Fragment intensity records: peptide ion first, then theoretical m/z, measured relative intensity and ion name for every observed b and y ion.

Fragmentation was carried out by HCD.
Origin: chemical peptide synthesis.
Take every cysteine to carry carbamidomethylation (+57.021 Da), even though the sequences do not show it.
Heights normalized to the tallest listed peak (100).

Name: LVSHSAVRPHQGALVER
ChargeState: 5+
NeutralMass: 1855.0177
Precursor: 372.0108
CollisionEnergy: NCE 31
mz: [175.119, 202.119, 213.160, 258.661, 284.168, 300.192, 304.162, 362.205, 403.230, 404.891, 423.899, 447.578, 485.272, 516.314, 542.804, 606.833, 635.344, 644.373, 670.863, 710.394]
relInt: [66, 7, 19, 3, 11, 3, 94, 6, 100, 13, 29, 4, 3, 26, 28, 4, 18, 5, 15, 10]
ann: ["y(1)", "y(3)(2+)", "b(2)", "y(4)(2+)", "b(8)(3+)", "b(3)", "y(2)", "b(10)(3+)", "y(3)", "b(11)(3+)", "b(12)(3+)", "b(13)(3+)", "b(14)(3+)", "y(4)", "b(10)(2+)", "b(11)(2+)", "b(12)(2+)", "y(6)", "b(13)(2+)", "y(13)(2+)"]

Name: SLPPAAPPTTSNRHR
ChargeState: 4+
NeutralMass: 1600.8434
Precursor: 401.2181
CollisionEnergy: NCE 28
mz: [175.119, 201.123, 312.178, 355.856, 385.704, 435.565, 436.228, 466.266, 467.916, 484.755, 533.281, 537.303, 568.800, 604.318, 652.845]
relInt: [37, 19, 2, 30, 12, 22, 22, 3, 30, 100, 58, 10, 21, 27, 38]
ann: ["y(1)", "b(2)", "y(2)", "y(9)(3+)", "y(6)(2+)", "y(12)(3+)", "y(7)(2+)", "b(5)", "y(13)(3+)", "y(8)(2+)", "y(9)(2+)", "b(6)", "y(10)(2+)", "y(11)(2+)", "y(12)(2+)"]

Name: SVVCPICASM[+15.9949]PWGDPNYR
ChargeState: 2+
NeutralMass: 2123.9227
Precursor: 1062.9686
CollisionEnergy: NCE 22
mz: [175.119, 446.207, 549.278, 656.344, 721.326, 840.369, 920.384, 969.918, 1004.458, 1121.479, 1238.526, 1309.563, 1469.594, 1679.730]
relInt: [6, 11, 53, 9, 14, 63, 100, 47, 59, 37, 12, 11, 11, 27]
ann: ["y(1)", "b(4)", "y(4)", "b(6)", "y(6)", "y(14)(2+)", "y(15)(2+)", "y(16)(2+)", "y(8)", "b(10)", "y(10)", "y(11)", "y(12)", "y(14)"]

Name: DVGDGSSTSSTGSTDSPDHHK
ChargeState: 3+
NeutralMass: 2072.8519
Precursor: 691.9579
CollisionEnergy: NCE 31
mz: [147.113, 215.103, 272.124, 284.172, 387.151, 421.231, 444.173, 531.205, 536.258, 540.739, 591.263, 633.310, 634.779, 678.295, 720.342, 728.819, 772.335, 815.851, 835.369, 844.361, 901.875, 930.386, 936.417, 1023.449, 1080.470, 1181.518, 1268.550, 1355.582, 1456.630]
relInt: [4, 43, 10, 15, 4, 16, 2, 3, 2, 3, 7, 14, 4, 10, 21, 17, 20, 12, 17, 34, 12, 100, 10, 6, 26, 14, 13, 11, 3]
ann: ["y(1)", "b(2)", "b(3)", "y(2)", "b(4)", "y(3)", "b(5)", "b(6)", "y(4)", "y(10)(2+)", "y(11)(2+)", "y(5)", "y(12)(2+)", "y(13)(2+)", "y(6)", "y(14)(2+)", "y(15)(2+)", "y(16)(2+)", "y(7)", "y(17)(2+)", "y(18)(2+)", "y(19)(2+)", "y(8)", "y(9)", "y(10)", "y(11)", "y(12)", "y(13)", "y(14)"]

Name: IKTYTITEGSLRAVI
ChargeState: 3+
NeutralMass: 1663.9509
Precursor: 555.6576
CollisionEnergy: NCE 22
mz: [132.102, 231.170, 242.186, 358.227, 360.718, 411.242, 422.748, 458.309, 473.272, 475.763, 504.274, 547.790, 571.393, 607.345, 658.425, 682.383, 715.446, 717.901, 720.429, 767.435, 821.477, 844.489, 945.536, 950.519]
relInt: [40, 4, 6, 7, 5, 15, 12, 10, 25, 17, 8, 6, 14, 12, 22, 14, 74, 66, 33, 100, 12, 30, 14, 6]
ann: ["y(1)", "y(2)", "b(2)", "y(7)(2+)", "b(6)(2+)", "b(7)(2+)", "y(8)(2+)", "y(4)", "y(9)(2+)", "b(8)(2+)", "b(9)(2+)", "b(10)(2+)", "y(5)", "b(5)", "y(6)", "b(12)(2+)", "y(7)", "b(13)(2+)", "b(6)", "b(14)(2+)", "b(7)", "y(8)", "y(9)", "b(8)"]

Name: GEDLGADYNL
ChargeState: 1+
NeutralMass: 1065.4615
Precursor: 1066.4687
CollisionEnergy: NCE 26
mz: [187.071, 246.145, 302.098, 409.208, 415.182, 472.204, 524.235, 543.241, 595.272, 652.294, 658.268, 765.378, 821.331, 880.405, 935.374]
relInt: [8, 22, 38, 14, 22, 46, 12, 54, 14, 27, 70, 19, 100, 12, 45]
ann: ["b(2)", "y(2)", "b(3)", "y(3)", "b(4)", "b(5)", "y(4)", "b(6)", "y(5)", "y(6)", "b(7)", "y(7)", "b(8)", "y(8)", "b(9)"]

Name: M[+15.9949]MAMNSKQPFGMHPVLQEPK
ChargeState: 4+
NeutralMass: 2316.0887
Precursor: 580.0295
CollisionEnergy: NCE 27
mz: [147.113, 244.166, 279.083, 350.120, 405.740, 428.225, 460.576, 469.698, 474.269, 568.300, 574.971, 612.986, 614.351, 641.834, 656.666, 680.345, 690.361, 724.025, 754.390, 810.472, 818.437, 918.975, 947.531]
relInt: [9, 29, 13, 12, 29, 3, 10, 6, 6, 17, 7, 9, 11, 9, 18, 60, 100, 16, 13, 30, 3, 3, 3]
ann: ["y(1)", "y(2)", "b(2)", "b(3)", "y(7)(2+)", "y(11)(3+)", "y(12)(3+)", "b(8)(2+)", "y(8)(2+)", "y(10)(2+)", "y(15)(3+)", "y(16)(3+)", "y(5)", "y(11)(2+)", "y(17)(3+)", "y(18)(3+)", "y(12)(2+)", "y(19)(3+)", "y(13)(2+)", "y(7)", "y(14)(2+)", "y(16)(2+)", "y(8)"]

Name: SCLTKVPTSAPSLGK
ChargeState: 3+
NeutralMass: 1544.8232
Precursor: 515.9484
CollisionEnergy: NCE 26
mz: [147.113, 204.134, 248.070, 251.155, 286.674, 295.652, 317.218, 345.186, 361.154, 393.713, 404.250, 429.240, 462.202, 487.752, 501.303, 523.271, 542.822, 572.340, 590.297, 593.346, 649.888, 659.372, 689.365, 729.903, 760.420, 857.473, 887.466, 956.541, 974.498, 1045.535, 1084.636]
relInt: [2, 6, 80, 22, 3, 2, 4, 2, 11, 7, 4, 58, 11, 2, 65, 2, 13, 12, 8, 33, 91, 46, 34, 5, 20, 100, 3, 15, 3, 3, 2]
ann: ["y(1)", "y(2)", "b(2)", "y(5)(2+)", "y(6)(2+)", "b(5)(2+)", "y(3)", "b(6)(2+)", "b(3)", "b(7)(2+)", "y(4)", "y(9)(2+)", "b(4)", "b(9)(2+)", "y(5)", "b(10)(2+)", "y(11)(2+)", "y(6)", "b(5)", "y(12)(2+)", "y(13)(2+)", "y(7)", "b(6)", "y(14)(2+)", "y(8)", "y(9)", "b(8)", "y(10)", "b(9)", "b(10)", "y(11)"]